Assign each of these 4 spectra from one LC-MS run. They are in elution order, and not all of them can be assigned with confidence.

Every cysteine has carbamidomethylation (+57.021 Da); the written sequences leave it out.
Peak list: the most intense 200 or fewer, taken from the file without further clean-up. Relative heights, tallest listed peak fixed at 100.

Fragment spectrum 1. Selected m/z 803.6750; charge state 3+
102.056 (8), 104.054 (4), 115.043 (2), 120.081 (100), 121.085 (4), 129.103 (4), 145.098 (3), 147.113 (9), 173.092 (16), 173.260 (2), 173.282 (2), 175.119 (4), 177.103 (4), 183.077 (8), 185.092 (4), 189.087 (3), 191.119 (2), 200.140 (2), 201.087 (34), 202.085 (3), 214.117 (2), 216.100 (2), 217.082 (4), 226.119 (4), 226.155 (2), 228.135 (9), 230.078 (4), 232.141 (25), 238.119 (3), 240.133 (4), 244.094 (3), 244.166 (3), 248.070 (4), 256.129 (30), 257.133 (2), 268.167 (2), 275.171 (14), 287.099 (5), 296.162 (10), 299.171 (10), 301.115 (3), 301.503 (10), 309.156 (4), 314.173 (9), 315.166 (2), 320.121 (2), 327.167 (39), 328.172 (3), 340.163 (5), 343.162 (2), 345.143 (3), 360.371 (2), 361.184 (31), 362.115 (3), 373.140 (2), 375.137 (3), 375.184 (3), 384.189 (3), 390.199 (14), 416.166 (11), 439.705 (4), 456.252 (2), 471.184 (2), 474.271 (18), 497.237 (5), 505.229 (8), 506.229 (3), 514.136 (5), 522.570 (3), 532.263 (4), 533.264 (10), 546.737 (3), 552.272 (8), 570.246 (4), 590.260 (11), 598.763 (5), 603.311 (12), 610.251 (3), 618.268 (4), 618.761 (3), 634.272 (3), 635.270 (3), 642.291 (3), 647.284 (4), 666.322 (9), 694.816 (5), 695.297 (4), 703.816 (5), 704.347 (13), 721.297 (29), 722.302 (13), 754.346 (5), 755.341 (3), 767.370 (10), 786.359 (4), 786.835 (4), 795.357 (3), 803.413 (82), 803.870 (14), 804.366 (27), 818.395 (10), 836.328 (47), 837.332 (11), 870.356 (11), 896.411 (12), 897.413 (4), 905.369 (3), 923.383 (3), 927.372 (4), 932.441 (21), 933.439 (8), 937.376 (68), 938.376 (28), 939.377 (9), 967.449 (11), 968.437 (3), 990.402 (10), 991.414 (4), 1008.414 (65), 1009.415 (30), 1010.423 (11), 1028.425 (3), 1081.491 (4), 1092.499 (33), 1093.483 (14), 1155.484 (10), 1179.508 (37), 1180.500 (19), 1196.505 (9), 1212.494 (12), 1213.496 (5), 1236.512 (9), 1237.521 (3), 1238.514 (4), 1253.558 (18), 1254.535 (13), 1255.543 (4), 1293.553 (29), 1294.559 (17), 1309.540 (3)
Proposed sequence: SPAAPQNTEANDGFATDSEDDGAK via the M+1 peak (confidence 0.99)
Neutral mass: 2408.003 Da (M+1 peak)
Labelled peaks: 102.06: imm E; 120.08: imm F; 121.09: imm F 13C; 129.10: y1-H2O; 145.10: internal AT-CO; 147.11: y1; 173.09: internal AT; 183.08: internal EA-H2O; 185.09: b2; 189.09: internal TD-CO; 200.14: y2-H2O; 201.09: internal EA; 202.09: internal ND-CO; 216.10: internal NT; 217.08: internal TD; 226.12: internal PQ; 228.14: a3; 230.08: internal ND; 238.12: b3-H2O; 240.13: internal PAA; 244.09: internal DGA; 256.13: b3; 257.13: b3 13C; 275.17: y3; 287.10: internal NDG; 299.17: a4; 301.12: internal AND; 309.16: b4-H2O; 327.17: b4; 328.17: b4 13C; 340.16: internal PQN; 345.14: internal NTE; 390.20: y4; 505.23: y5; 506.23: y5 13C; 552.27: b6; 634.27: y6; 635.27: y6 13C; 666.32: b7; 721.30: y7; 722.30: y7 13C; 767.37: b8; 836.33: y8; 837.33: y8 13C; 896.41: b9; 897.41: b9 13C; 937.38: y9; 938.38: y9 13C; 939.38: y9 13C2; 967.45: b10; 990.40: y10-H2O; 991.41: y10-H2O 13C; 1008.41: y10; 1009.42: y10 13C; 1010.42: y10 13C2; 1081.49: b11; 1155.48: y11; 1212.49: y12; 1213.50: y12 13C; 1236.51: b13-NH3; 1237.52: b13-NH3 13C

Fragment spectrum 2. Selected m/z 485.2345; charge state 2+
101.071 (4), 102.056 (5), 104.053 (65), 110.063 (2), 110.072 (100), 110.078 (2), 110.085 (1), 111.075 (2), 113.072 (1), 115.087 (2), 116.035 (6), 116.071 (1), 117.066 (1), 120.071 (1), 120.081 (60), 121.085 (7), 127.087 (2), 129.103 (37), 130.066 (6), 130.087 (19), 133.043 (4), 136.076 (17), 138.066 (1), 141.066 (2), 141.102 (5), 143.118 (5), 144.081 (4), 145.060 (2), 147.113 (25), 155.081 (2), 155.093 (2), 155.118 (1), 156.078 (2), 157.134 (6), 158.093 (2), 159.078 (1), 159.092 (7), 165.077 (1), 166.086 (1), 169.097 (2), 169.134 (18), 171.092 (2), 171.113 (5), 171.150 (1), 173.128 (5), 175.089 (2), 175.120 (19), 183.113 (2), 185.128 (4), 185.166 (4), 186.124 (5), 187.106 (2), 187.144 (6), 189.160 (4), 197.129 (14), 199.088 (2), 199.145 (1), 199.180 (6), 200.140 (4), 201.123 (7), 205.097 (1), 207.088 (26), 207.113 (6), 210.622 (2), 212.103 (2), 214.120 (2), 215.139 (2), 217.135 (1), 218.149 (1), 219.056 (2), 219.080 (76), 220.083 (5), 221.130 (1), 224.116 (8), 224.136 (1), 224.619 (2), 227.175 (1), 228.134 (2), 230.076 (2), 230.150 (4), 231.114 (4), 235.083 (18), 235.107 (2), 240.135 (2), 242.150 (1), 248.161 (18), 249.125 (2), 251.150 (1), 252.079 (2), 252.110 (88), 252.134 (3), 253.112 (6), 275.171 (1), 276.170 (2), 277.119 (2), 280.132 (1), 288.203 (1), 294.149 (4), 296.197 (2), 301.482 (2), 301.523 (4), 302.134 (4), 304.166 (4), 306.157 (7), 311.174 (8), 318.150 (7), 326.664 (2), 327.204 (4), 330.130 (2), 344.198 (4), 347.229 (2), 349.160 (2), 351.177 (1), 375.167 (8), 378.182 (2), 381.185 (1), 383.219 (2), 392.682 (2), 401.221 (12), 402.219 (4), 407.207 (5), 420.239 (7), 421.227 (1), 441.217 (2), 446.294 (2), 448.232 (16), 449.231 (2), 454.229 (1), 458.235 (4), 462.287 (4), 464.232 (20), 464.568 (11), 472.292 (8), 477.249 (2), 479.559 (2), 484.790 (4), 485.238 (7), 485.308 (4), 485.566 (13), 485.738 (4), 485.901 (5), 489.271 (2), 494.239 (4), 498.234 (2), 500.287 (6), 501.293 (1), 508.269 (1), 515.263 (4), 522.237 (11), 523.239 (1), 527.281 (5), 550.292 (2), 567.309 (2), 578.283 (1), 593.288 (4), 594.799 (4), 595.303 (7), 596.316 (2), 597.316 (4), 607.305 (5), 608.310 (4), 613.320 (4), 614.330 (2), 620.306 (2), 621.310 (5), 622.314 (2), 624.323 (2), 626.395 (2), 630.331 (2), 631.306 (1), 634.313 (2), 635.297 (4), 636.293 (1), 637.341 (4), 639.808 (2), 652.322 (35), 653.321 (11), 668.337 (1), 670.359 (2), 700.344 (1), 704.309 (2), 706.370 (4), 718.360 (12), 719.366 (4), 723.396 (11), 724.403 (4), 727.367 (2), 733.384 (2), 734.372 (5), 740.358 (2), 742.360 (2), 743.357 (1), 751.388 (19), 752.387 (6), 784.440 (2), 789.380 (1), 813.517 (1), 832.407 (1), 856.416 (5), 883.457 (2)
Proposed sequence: HNPVFGVMS(-18.01) (confidence 0.85)
Neutral mass: 968.454 Da
Labelled peaks: 104.05: imm M; 110.07: imm H; 111.08: imm H 13C; 120.08: imm F; 121.09: imm F 13C; 169.13: internal PV-CO; 197.13: internal PV; 205.10: internal FG; 212.10: internal NP; 219.08: y2; 220.08: y2 13C; 224.12: a2; 235.08: b2-NH3; 252.11: b2; 253.11: b2 13C; 304.17: internal VFG; 311.17: internal NPV; 318.15: y3; 326.66: b6++; 344.20: internal PVF; 349.16: b3; 375.17: y4; 401.22: internal PVFG; 420.24: a4; 448.23: b4; 485.24: precursor++; 485.74: precursor++ 13C; 500.29: internal PVFGV; 501.29: internal PVFGV 13C; 522.24: y5; 523.24: y5 13C; 567.31: a5; 578.28: b5-NH3; 595.30: b5; 621.31: y6; 622.31: y6 13C; 624.32: a6; 634.31: b6-H2O; 635.30: b6-NH3; 652.32: b6; 653.32: b6 13C; 700.34: y7-H2O; 718.36: y7; 719.37: y7 13C; 723.40: a7; 724.40: a7 13C; 733.38: b7-H2O; 734.37: b7-NH3; 751.39: b7; 752.39: b7 13C; 832.41: y8

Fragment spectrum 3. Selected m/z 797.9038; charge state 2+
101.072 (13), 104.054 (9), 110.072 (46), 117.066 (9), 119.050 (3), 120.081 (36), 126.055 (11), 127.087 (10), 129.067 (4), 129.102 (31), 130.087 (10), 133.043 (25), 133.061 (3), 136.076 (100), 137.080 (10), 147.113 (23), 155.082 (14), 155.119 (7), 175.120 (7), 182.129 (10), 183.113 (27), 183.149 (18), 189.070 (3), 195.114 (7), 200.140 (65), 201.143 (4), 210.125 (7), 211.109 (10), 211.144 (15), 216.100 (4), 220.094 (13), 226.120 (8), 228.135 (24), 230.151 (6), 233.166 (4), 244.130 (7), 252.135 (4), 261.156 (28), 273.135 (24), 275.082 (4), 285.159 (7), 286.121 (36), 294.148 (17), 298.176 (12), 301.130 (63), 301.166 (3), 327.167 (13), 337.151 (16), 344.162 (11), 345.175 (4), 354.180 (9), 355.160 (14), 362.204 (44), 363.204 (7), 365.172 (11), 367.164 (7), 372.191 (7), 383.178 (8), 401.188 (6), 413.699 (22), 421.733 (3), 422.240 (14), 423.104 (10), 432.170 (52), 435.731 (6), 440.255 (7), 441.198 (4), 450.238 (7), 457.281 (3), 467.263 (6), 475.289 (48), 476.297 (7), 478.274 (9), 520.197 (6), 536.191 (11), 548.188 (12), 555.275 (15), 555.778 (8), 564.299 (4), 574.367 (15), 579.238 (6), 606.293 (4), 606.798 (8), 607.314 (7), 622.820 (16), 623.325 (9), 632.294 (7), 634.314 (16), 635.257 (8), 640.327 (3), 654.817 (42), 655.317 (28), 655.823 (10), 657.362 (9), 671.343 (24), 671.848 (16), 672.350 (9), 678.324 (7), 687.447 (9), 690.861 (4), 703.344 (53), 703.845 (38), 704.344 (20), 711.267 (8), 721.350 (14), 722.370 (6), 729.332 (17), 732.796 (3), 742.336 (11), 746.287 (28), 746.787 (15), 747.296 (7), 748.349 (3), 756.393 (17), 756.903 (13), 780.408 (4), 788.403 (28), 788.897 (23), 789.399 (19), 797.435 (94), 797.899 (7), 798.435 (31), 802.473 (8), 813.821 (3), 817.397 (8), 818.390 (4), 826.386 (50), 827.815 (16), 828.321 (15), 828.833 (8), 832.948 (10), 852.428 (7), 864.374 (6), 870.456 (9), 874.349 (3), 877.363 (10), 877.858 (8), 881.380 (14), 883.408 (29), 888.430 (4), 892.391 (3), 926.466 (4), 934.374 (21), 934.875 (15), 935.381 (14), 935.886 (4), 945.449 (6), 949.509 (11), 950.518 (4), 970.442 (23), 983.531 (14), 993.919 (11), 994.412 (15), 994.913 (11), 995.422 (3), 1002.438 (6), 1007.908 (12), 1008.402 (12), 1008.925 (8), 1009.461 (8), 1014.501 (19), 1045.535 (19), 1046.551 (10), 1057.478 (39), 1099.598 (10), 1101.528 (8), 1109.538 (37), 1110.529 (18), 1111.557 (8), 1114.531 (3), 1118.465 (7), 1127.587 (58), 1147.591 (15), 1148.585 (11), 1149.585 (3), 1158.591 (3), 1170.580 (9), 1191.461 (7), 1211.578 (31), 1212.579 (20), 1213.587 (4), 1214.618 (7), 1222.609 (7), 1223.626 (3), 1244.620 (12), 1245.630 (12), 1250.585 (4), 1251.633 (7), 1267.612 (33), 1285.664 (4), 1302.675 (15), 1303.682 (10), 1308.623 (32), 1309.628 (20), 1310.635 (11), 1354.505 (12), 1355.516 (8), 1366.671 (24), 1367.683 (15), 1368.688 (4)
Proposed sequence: QVGSICM(+15.99)DLVLTNK via the M+1 peak (confidence 0.99)
Neutral mass: 1593.793 Da (M+1 peak)
Labelled peaks: 101.07: a1; 104.05: imm M; 129.10: y1-H2O; 130.09: y1-NH3; 133.04: imm C(cam); 147.11: y1; 200.14: a2; 201.14: a2 13C; 210.13: b2-H2O; 211.11: b2-NH3; 228.14: b2; 244.13: y2-NH3; 261.16: y2; 285.16: b3; 345.18: y3-NH3; 354.18: b4-H2O; 355.16: b4-NH3; 362.20: y3; 363.20: y3 13C; 372.19: b4; 423.10: internal CM(+15.99)D; 457.28: y4-H2O; 467.26: b5-H2O; 475.29: y4; 476.30: y4 13C; 555.28: y9++; 555.78: y9++ 13C; 574.37: y5; 687.45: y6; 788.40: precursor-H2O++; 802.47: y7; 949.51: y8; 950.52: y8 13C; 1002.44: b9-H2O; 1045.54: y9-CH4SO; 1101.53: b10-H2O; 1109.54: y9; 1214.62: b11-H2O; 1222.61: y10; 1302.68: y12-CH4SO; 1303.68: y12-CH4SO 13C; 1366.67: y12; 1367.68: y12 13C; 1368.69: y12 13C2

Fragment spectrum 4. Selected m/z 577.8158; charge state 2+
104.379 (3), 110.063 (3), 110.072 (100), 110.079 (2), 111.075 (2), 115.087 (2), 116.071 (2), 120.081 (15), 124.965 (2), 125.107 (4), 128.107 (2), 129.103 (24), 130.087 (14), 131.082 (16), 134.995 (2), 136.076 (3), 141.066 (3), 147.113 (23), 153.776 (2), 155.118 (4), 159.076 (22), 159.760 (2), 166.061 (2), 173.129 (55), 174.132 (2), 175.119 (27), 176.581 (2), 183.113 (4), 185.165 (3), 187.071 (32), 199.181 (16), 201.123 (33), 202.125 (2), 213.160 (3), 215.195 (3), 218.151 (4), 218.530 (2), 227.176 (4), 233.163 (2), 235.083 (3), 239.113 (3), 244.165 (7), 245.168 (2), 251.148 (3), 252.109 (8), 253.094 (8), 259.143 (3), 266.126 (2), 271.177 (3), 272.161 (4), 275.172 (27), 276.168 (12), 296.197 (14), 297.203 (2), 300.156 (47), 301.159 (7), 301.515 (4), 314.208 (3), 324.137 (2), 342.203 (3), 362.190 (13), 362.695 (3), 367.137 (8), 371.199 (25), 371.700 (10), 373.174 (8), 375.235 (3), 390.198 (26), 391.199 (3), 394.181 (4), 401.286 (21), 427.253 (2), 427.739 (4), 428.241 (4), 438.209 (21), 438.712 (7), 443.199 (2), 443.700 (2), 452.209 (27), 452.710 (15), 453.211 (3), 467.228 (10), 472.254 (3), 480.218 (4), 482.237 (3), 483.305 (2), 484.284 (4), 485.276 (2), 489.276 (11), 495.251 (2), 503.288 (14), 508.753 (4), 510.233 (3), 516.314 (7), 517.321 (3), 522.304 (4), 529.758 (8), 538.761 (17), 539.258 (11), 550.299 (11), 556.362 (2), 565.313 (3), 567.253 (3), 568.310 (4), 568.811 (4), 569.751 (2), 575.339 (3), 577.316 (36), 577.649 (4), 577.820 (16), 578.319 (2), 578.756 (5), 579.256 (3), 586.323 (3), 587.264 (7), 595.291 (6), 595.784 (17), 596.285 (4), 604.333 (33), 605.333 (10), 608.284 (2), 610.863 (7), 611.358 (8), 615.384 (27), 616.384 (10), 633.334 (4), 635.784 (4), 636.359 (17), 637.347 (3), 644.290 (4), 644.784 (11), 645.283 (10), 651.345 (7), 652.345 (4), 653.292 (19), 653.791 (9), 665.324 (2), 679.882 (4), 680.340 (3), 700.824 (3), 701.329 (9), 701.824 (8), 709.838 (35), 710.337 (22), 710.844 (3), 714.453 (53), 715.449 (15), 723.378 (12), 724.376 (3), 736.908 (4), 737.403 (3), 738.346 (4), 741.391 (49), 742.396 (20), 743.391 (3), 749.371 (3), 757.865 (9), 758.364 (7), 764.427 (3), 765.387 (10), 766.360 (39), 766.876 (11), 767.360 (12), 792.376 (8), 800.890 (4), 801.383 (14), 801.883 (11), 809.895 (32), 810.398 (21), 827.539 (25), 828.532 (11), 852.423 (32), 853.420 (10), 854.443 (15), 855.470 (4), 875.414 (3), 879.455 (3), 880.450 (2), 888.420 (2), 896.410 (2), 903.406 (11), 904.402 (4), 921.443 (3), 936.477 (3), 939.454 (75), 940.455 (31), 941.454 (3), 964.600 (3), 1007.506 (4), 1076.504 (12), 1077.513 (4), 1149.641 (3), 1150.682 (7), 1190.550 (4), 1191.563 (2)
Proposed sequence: TDHLLALDGAK via the M+1 peak (confidence 0.70)
Neutral mass: 1153.617 Da (M+1 peak)
Labelled peaks: 110.07: imm H; 111.08: imm H 13C; 129.10: y1-H2O; 130.09: y1-NH3; 147.11: y1; 201.12: y2-NH3; 202.13: y2-NH3 13C; 218.15: y2; 275.17: y3; 373.17: y4-NH3; 390.20: y4; 391.20: y4 13C; 467.23: b4; 485.28: y5-H2O; 495.25: b10-H2O++; 503.29: y5; 568.31: precursor-H2O++; 568.81: precursor-NH3++; 577.32: precursor++; 577.82: precursor++ 13C; 578.32: precursor++ 13C2; 633.33: b6-H2O; 651.35: b6; 652.35: b6 13C; 764.43: b7; 879.46: b8; 936.48: b9; 1007.51: b10

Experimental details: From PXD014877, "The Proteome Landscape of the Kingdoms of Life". Sample conditions: organism: Gallus gallus; fraction: high-pH fraction 7. The enzyme used for digestion was trypsin. Which instrument and fragmentation? Q Exactive and HCD.